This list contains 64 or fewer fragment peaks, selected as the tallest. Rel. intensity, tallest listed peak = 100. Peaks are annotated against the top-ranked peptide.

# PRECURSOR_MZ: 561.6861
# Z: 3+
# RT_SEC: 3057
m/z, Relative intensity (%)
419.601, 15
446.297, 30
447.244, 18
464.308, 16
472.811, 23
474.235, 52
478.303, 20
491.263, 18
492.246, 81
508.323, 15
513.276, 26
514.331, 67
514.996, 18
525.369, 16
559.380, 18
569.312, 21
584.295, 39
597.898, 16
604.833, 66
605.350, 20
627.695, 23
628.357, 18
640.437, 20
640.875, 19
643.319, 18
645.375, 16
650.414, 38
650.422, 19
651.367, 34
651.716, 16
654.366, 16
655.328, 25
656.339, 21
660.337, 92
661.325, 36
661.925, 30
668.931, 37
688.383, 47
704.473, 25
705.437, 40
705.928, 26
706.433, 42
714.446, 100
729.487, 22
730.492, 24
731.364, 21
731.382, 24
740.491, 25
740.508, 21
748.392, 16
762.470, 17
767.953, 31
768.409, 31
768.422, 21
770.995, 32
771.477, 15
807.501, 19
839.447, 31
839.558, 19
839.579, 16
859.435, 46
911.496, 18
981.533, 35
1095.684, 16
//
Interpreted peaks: 446.297 = y4; 559.380 = y5 +I; 729.487 = y7 +GL; 472.811 = y9++ +SK; 650.414 = y12++ +ELL; 714.446 = y13++ +Q; 770.995 = y14++ +L; 514.331 = y14+++; 839.579 = y8-H2O; 705.437 = y13-H2O++; 705.928 = y13-NH3++; 762.470 = y14-NH3++; 706.433 = y13-NH3++ iso1
ID: AALQELLSKGLIKLVS
ID confidence: high, 99%
Modified residues: none
Theoretical neutral mass: 1682.0342 Da
Precursor mass error: +1.3 ppm
Intensity explained: 25%
Backbone bonds with an ion: 7 of 15
Protein: Small ribosomal subunit protein eS25 (Rps25, P62852)
Species: Mus musculus
Stretches of unproven order: E5-L7, S8-K9, G10-L11, K13-S16

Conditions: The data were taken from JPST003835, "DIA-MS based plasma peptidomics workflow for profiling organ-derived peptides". The analysed material came from Mus musculus. Sample conditions: material: liver; extract: endogenous peptide extract. There was no protease digestion in this experiment. Measured on timsTOF HT.